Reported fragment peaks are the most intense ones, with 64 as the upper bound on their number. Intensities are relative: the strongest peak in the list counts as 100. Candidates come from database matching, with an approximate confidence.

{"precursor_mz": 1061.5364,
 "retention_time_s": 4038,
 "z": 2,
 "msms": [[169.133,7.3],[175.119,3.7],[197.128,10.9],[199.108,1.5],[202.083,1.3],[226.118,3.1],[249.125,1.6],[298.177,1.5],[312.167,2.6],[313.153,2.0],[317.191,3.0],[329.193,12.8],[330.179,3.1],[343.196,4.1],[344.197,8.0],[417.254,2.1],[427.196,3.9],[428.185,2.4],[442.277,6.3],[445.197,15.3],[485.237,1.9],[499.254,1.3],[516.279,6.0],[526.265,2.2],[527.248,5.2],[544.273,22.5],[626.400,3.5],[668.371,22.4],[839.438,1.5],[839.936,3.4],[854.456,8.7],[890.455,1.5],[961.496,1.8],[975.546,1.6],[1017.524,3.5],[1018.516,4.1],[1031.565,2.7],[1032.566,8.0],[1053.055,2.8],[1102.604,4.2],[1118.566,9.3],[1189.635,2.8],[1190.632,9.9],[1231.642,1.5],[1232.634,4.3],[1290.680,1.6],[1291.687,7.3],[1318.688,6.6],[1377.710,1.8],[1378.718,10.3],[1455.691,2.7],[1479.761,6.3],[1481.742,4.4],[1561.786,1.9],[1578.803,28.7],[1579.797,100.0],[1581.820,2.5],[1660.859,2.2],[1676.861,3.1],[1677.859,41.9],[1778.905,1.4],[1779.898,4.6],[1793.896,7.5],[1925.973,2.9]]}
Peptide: SNKDVPYSLTYWPEIPGR
Confidence in the match: very high, 99%
Elemental formula: C98H144N24O29
Monoisotopic mass: 2121.0531 Da
Intensity explained: 53%
Source protein: Glutathione S-transferase (SMACR_12864, A0A8S8ZIX0)
Organism: Sordaria macrospora
Measured neutral mass: 2121.058 Da
Order not fixed by the main ion series: S1-N2, P13-E14, P16-G17
Matched peaks:
mz,ion
169.133,internal VP-CO
175.119,y1
197.128,internal VP
202.083,b2
312.167,b3-H2O
313.153,b3-NH3
329.193,y3
330.179,b3
343.196,internal KDV
427.196,b4-H2O
428.185,b4-NH3
442.277,y4
445.197,b4
516.279,a5
526.265,b5-H2O
527.248,b5-NH3
544.273,b5
668.371,y6
839.438,y14^2
854.456,y7
1017.524,y8
1118.566,y9
1231.642,y10
1318.688,y11
1481.742,y12
1561.786,y13-NH3
1578.803,y13
1660.859,y14-NH3
1677.859,y14
1793.896,b15

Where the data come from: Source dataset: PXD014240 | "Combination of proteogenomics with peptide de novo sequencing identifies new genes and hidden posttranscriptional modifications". This sample is of Sordaria macrospora origin. Experimental condition: strain: R19027 (wild type); genotype: wild type; genome: PRJNA391581; material: mycelium; time: 7 days; medium: BMM liquid medium; method: trypsin digestion, pH 8. Protein digestion was performed with trypsin.